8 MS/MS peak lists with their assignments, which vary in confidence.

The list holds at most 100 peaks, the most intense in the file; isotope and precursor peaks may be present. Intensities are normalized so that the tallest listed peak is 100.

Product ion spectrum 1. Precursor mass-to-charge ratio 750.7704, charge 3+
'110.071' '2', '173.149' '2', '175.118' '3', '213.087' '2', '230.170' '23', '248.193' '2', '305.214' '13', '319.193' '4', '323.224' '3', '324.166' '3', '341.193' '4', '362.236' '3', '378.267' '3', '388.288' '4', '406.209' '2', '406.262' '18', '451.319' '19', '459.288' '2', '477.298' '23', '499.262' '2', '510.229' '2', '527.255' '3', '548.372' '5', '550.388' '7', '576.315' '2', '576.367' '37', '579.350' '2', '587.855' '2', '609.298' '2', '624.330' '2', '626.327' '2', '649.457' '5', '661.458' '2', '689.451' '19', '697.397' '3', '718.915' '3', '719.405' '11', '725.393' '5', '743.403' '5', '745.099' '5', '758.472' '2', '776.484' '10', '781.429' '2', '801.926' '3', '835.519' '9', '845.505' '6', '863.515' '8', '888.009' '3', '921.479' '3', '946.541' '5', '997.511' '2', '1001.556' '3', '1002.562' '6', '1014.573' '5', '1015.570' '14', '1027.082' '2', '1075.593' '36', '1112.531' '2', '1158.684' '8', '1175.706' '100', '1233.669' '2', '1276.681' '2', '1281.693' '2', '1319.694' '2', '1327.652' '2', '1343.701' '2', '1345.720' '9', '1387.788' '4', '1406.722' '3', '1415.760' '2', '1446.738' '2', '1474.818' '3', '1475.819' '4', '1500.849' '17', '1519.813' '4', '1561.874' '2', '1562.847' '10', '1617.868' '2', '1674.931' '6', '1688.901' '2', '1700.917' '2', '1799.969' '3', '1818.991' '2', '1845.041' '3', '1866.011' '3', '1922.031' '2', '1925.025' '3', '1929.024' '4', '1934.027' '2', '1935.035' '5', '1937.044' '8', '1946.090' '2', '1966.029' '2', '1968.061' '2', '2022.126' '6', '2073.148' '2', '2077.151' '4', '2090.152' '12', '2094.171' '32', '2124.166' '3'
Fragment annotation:
m/z 451.319: y(1)+
m/z 550.388: y(2)+
m/z 649.457: y(3)+
m/z 835.519: y(5)+
m/z 1175.706: y(8)+
m/z 1387.788: y(10)+
m/z 1474.818: y(11)+
m/z 781.429: y(12)++
m/z 1674.931: y(13)+
m/z 1845.041: y(15)+
m/z 406.262: b(1)+
m/z 477.298: b(2)+
m/z 576.367: b(3)+
m/z 689.451: b(4)+
m/z 776.484: b(5)+
m/z 863.515: b(6)+
m/z 1075.593: b(8)+
m/z 1700.917: b(14)+
m/z 1799.969: b(15)+
m/z 1158.684: y(8)-NH3+
m/z 579.350: y(8)-H2O++
m/z 459.288: b(2)-H2O+
m/z 758.472: b(5)-H2O+
m/z 845.505: b(6)-H2O+
m/z 378.267: a(1)+
m/z 548.372: a(3)+
m/z 661.458: a(4)+
m/z 745.099: prec-NH3+++
m/z 213.087: int PD
m/z 341.193: int PSR
m/z 527.255: int PSRGE
m/z 626.327: int PSRGEV
m/z 305.214: intact tag
m/z 1475.819: y(11)+ isotope
Match: [TMTpro]-TAVISSPDPSRGEVVK[TMTpro]
Confidence in the match: 99%
Other contenders: n/a
Precursor mass error: +0.8 ppm

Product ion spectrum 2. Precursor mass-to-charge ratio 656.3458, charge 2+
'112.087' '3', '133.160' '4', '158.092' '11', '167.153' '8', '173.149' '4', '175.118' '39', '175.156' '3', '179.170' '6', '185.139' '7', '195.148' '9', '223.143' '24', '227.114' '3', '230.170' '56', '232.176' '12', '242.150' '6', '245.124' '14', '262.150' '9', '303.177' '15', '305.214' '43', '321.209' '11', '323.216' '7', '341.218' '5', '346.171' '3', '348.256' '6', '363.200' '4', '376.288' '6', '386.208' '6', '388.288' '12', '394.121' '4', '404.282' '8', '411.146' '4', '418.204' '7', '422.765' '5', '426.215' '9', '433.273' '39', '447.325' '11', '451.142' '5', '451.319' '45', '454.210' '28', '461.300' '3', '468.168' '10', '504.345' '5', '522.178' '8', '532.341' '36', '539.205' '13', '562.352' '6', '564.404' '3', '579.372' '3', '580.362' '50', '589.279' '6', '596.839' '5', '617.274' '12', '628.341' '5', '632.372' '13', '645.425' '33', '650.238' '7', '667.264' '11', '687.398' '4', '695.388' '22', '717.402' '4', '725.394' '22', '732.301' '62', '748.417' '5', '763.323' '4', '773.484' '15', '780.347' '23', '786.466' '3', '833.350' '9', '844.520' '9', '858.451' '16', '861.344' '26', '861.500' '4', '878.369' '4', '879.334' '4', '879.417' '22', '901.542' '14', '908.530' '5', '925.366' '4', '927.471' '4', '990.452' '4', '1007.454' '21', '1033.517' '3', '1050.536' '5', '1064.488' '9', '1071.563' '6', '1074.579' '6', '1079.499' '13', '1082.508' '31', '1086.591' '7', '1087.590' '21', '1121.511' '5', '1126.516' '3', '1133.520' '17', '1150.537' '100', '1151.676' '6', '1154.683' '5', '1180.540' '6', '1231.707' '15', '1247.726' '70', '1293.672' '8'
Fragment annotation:
m/z 175.118: y(1)+
m/z 262.150: y(2)+
m/z 411.146: y(3)+
m/z 468.168: y(4)+
m/z 539.205: y(5)+
m/z 667.264: y(6)+
m/z 780.347: y(7)+
m/z 879.417: y(8)+
m/z 433.273: b(1)+
m/z 532.341: b(2)+
m/z 645.425: b(3)+
m/z 773.484: b(4)+
m/z 844.520: b(5)+
m/z 901.542: b(6)+
m/z 1050.536: b(7)+
m/z 158.092: y(1)-NH3+
m/z 245.124: y(2)-NH3+
m/z 394.121: y(3)-NH3+
m/z 451.142: y(4)-NH3+
m/z 522.178: y(5)-NH3+
m/z 650.238: y(6)-NH3+
m/z 763.323: y(7)-NH3+
m/z 1033.517: b(7)-NH3+
m/z 504.345: a(2)+
m/z 341.218: int VLQ
m/z 112.087: immonium R-NH3
m/z 305.214: intact tag
Match: [+304.2071]-QVLQAGC[+45.9877]SR
Confidence in the match: 90%
Other contenders: n/a

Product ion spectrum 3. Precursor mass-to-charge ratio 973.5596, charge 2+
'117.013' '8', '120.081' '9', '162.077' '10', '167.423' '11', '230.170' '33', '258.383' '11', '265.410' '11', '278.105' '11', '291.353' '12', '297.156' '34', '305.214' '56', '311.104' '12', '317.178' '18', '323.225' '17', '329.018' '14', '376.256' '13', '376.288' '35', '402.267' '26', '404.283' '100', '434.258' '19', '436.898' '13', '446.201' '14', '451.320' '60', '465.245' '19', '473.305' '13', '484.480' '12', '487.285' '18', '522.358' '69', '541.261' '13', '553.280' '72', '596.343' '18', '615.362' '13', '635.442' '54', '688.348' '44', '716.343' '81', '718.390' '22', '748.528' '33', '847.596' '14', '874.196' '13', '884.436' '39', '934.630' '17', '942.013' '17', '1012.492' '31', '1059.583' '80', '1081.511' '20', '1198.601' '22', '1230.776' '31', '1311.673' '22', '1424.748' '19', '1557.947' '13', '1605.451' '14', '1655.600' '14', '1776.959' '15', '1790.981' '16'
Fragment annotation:
m/z 451.320: y(1)+
m/z 522.358: y(2)+
m/z 635.442: y(3)+
m/z 748.528: y(4)+
m/z 847.596: y(5)+
m/z 934.630: y(6)+
m/z 1230.776: y(9)+
m/z 404.283: b(1)+
m/z 553.280: b(2)+
m/z 716.343: b(3)+
m/z 884.436: b(5)+
m/z 1012.492: b(6)+
m/z 1198.601: b(8)+
m/z 1311.673: b(9)+
m/z 1081.511: b(7)-H2O+
m/z 376.288: a(1)+
m/z 688.348: a(3)+
m/z 297.156: int PAQ
m/z 596.343: int PAQSVI
m/z 305.214: intact tag
Match: [+304.2071]-VC[+45.9877]YPAQSVIIAK[+304.2071]
Confidence in the match: 90%
Other contenders: n/a

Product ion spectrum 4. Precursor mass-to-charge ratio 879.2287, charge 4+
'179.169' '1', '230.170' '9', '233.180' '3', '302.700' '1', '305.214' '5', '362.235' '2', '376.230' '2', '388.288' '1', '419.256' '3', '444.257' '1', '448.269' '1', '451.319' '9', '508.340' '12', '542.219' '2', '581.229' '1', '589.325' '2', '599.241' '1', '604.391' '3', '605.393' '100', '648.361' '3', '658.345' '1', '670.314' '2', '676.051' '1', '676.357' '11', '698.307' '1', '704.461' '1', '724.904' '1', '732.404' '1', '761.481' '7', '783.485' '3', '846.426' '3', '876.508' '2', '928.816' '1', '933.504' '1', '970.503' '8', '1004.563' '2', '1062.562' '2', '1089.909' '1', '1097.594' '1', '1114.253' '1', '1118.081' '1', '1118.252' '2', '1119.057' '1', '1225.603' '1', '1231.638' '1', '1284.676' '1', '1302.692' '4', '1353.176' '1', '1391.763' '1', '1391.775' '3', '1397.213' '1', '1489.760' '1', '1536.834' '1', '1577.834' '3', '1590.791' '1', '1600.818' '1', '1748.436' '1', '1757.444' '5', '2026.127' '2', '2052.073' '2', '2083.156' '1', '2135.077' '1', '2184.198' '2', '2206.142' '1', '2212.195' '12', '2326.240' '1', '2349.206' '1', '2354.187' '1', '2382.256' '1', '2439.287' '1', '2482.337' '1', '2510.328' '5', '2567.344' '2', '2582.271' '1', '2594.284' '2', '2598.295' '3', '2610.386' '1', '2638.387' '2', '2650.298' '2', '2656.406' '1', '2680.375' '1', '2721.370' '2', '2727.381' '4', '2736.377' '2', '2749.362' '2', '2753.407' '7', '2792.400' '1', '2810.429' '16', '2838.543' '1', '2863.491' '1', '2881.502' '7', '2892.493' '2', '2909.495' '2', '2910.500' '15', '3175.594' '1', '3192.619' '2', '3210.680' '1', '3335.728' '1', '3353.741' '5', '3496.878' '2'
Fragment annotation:
m/z 451.319: y(1)+
m/z 508.340: y(2)+
m/z 605.393: y(3)+
m/z 704.461: y(4)+
m/z 761.481: y(5)+
m/z 876.508: y(6)+
m/z 1004.563: y(8)+
m/z 362.235: b(1)+
m/z 419.256: b(2)+
m/z 2382.256: b(16)+
m/z 2439.287: b(17)+
m/z 2510.328: b(18)+
m/z 2567.344: b(19)+
m/z 2638.387: b(20)+
m/z 2753.407: b(21)+
m/z 2810.429: b(22)+
m/z 2909.495: b(23)+
m/z 970.503: b(23)+++
m/z 2736.377: b(21)-NH3+
m/z 2792.400: b(22)-H2O+
m/z 1397.213: b(22)-NH3++
m/z 2482.337: a(18)+
m/z 2610.386: a(20)+
m/z 2881.502: a(23)+
m/z 1757.444: prec++
m/z 305.214: intact tag
Match: [TMTpro]-GGPGS[Phospho]PGPK[TMTpro]GEK[TMTpro]GEPGGAGADGVPGK[TMTpro]
Confidence in the match: 75%
Other contenders: n/a

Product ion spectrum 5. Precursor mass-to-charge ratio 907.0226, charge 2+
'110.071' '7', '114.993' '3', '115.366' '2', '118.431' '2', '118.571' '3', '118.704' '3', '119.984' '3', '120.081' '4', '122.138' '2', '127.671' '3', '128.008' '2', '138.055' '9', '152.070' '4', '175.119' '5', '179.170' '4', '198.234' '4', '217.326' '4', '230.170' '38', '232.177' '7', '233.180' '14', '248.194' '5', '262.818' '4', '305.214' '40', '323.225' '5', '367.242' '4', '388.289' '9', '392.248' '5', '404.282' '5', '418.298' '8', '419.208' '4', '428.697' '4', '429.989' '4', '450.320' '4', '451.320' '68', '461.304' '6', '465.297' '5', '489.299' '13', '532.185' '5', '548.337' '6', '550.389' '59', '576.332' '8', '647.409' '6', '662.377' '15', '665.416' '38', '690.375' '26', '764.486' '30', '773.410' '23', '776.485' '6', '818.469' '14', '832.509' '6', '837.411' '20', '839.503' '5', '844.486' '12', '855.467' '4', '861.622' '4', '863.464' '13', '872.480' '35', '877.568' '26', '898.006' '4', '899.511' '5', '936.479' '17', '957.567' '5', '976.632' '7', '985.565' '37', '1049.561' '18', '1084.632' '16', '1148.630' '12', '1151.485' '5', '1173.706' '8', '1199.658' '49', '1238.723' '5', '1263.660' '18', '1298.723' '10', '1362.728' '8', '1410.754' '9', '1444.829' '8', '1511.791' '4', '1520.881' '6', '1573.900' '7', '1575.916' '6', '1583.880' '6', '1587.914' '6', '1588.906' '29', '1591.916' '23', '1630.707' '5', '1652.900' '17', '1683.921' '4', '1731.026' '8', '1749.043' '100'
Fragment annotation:
m/z 451.320: y(1)+
m/z 550.389: y(2)+
m/z 665.416: y(3)+
m/z 764.486: y(4)+
m/z 877.568: y(5)+
m/z 976.632: y(6)+
m/z 489.299: b(2)+
m/z 576.332: b(3)+
m/z 690.375: b(4)+
m/z 837.411: b(5)+
m/z 936.479: b(6)+
m/z 1049.561: b(7)+
m/z 1148.630: b(8)+
m/z 1263.660: b(9)+
m/z 1362.728: b(10)+
m/z 647.409: y(3)-H2O+
m/z 773.410: b(5)-CH4SO+
m/z 872.480: b(6)-CH4SO+
m/z 985.565: b(7)-CH4SO+
m/z 1084.632: b(8)-CH4SO+
m/z 1199.658: b(9)-CH4SO+
m/z 1298.723: b(10)-CH4SO+
m/z 461.304: a(2)+
m/z 548.337: a(3)+
m/z 662.377: a(4)+
m/z 305.214: intact tag
Match: [TMTpro]-PSSNM[Oxidation]VIVDVK[TMTpro]
Confidence in the match: 99%
Other contenders: n/a
Precursor mass error: -0.3 ppm

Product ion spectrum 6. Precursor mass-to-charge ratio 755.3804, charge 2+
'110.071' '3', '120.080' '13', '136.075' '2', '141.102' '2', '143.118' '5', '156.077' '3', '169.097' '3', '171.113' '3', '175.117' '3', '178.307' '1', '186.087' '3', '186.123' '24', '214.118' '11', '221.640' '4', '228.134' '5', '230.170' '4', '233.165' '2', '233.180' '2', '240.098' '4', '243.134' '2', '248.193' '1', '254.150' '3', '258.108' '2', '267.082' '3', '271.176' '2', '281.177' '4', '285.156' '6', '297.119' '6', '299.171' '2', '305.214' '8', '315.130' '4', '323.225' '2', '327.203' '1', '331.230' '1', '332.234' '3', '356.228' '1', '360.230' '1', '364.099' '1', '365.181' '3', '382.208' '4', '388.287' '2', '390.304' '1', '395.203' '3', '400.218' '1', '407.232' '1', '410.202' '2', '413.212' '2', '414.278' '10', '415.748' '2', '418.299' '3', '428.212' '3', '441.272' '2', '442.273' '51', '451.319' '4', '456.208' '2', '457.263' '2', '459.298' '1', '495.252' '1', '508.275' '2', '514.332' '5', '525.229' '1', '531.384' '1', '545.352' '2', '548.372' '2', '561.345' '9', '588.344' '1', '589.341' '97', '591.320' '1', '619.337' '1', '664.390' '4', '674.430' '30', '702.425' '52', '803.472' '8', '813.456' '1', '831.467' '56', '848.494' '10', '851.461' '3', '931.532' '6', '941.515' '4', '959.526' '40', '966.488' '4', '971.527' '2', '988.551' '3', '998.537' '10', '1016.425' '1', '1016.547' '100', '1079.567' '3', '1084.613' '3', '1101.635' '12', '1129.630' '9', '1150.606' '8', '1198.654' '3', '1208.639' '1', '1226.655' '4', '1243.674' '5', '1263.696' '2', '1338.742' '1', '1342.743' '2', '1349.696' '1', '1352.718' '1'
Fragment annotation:
m/z 267.082: y(2)+
m/z 442.273: b(1)+
m/z 589.341: b(2)+
m/z 702.425: b(3)+
m/z 831.467: b(4)+
m/z 959.526: b(5)+
m/z 1016.547: b(6)+
m/z 1129.630: b(7)+
m/z 1243.674: b(8)+
m/z 1342.743: b(9)+
m/z 364.099: y(3)-NH3+
m/z 813.456: b(4)-H2O+
m/z 941.515: b(5)-H2O+
m/z 998.537: b(6)-H2O+
m/z 1226.655: b(8)-NH3+
m/z 414.278: a(1)+
m/z 561.345: a(2)+
m/z 674.430: a(3)+
m/z 803.472: a(4)+
m/z 931.532: a(5)+
m/z 988.551: a(6)+
m/z 1101.635: a(7)+
m/z 143.118: int GI-CO
m/z 171.113: int GI
m/z 186.087: int QG
m/z 186.123: int NV-CO
m/z 214.118: int NV
m/z 228.134: int IN
m/z 240.098: int EQ-H2O
m/z 243.134: int IE
m/z 258.108: int EQ
m/z 285.156: int GIN
m/z 297.119: int EQG-H2O
m/z 299.171: int QGI
m/z 315.130: int EQG
m/z 327.203: int INV
m/z 413.212: int QGIN
m/z 428.212: int IEQG
m/z 110.071: immonium H
m/z 120.080: immonium F
m/z 305.214: intact tag
Match: [+304.2071]-HFIEQGINVC[+45.9877]
Confidence in the match: 90%
Other contenders: n/a

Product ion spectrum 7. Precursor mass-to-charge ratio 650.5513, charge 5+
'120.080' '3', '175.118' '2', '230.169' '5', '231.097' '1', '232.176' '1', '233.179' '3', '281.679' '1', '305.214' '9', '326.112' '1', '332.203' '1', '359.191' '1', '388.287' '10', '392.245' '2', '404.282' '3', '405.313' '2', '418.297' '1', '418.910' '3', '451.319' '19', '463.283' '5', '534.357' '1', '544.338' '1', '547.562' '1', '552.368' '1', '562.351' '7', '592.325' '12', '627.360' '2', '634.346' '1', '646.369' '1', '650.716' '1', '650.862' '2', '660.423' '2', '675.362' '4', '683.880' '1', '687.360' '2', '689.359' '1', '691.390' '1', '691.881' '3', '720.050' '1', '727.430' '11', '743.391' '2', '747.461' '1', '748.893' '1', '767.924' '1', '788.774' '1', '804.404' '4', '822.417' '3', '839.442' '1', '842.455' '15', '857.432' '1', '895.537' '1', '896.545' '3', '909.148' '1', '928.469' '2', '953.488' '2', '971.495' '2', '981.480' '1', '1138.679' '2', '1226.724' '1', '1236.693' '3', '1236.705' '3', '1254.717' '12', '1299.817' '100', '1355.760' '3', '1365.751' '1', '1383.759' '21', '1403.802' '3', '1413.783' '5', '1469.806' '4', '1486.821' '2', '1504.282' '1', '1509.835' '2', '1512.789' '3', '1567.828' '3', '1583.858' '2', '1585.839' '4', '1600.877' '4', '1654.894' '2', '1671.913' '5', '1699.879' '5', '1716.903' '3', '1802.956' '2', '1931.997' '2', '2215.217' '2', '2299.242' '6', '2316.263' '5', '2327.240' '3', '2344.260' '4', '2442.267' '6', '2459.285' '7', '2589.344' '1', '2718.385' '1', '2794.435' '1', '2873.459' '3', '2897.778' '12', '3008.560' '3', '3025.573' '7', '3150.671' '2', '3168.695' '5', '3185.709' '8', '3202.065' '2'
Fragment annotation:
m/z 451.319: y(1)+
m/z 727.430: y(3)+
m/z 392.245: b(1)+
m/z 463.283: b(2)+
m/z 592.325: b(3)+
m/z 822.417: b(5)+
m/z 1254.717: b(6)+
m/z 1383.759: b(7)+
m/z 1585.839: b(9)+
m/z 1699.879: b(10)+
m/z 562.351: y(2)-H2O+
m/z 281.679: y(2)-H2O++
m/z 839.442: y(4)-NH3+
m/z 1716.903: y(9)-NH3+
m/z 675.362: b(4)-H2O+
m/z 804.404: b(5)-H2O+
m/z 1236.705: b(6)-H2O+
m/z 1365.751: b(7)-H2O+
m/z 748.893: b(8)-H2O++
m/z 1567.828: b(9)-H2O+
m/z 1226.724: a(6)+
m/z 1355.760: a(7)+
m/z 691.390: int EK[TMTpro]E
m/z 120.080: immonium F
m/z 305.214: intact tag
Match: [TMTpro]-SAETEK[TMTpro]EMANMK[TMTpro]EEFEK[TMTpro] picked at isotope +1
Confidence in the match: 98%
Other contenders: n/a

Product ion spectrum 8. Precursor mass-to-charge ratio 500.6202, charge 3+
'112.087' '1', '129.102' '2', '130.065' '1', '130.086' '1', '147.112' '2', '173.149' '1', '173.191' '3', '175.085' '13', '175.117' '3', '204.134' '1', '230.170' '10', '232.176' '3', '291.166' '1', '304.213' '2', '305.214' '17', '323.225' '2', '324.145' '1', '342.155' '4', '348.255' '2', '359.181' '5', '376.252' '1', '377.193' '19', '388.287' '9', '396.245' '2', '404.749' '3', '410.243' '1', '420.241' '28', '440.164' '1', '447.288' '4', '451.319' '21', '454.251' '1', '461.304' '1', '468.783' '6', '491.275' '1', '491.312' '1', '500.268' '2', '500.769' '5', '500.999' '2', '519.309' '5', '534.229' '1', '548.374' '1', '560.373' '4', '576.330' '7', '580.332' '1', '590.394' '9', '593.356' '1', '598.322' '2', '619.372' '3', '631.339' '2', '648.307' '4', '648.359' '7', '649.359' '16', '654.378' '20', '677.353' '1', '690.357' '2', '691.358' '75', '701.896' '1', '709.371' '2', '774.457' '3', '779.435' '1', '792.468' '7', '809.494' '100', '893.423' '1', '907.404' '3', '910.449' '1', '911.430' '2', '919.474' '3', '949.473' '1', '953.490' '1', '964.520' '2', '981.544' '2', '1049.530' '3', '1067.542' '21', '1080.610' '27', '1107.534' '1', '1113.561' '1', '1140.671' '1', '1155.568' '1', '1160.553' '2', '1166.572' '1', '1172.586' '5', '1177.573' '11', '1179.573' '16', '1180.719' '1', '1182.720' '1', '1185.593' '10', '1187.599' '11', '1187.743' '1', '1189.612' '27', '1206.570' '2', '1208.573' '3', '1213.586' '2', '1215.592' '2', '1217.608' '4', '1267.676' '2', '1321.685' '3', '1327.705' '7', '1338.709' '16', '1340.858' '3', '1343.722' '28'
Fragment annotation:
m/z 451.319: y(1)+
m/z 304.213: y(2)++
m/z 809.494: y(3)+
m/z 981.544: y(5)+
m/z 491.275: y(5)++
m/z 1080.610: y(6)+
m/z 420.241: b(1)+
m/z 519.309: b(2)+
m/z 576.330: b(3)+
m/z 691.358: b(4)+
m/z 893.423: b(5)+
m/z 1049.530: b(6)+
m/z 590.394: y(2)-NH3+
m/z 792.468: y(3)-NH3+
m/z 454.251: y(4)-NH3++
m/z 964.520: y(5)-NH3+
m/z 491.312: a(2)+
m/z 359.181: int W[Oxidation]R
m/z 112.087: immonium R-NH3
m/z 305.214: intact tag
Match: [TMTpro]-DVGDW[Oxidation]RK[TMTpro]
Confidence in the match: 90%
Other contenders: n/a
Precursor mass error: -0.1 ppm

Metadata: Derived from Mus musculus. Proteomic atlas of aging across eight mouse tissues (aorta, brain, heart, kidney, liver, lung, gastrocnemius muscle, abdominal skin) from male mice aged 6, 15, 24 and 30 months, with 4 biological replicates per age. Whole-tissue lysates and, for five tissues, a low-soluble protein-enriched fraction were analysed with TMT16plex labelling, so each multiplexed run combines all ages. The protease here was trypsin. MS used: Orbitrap Fusion Lumos.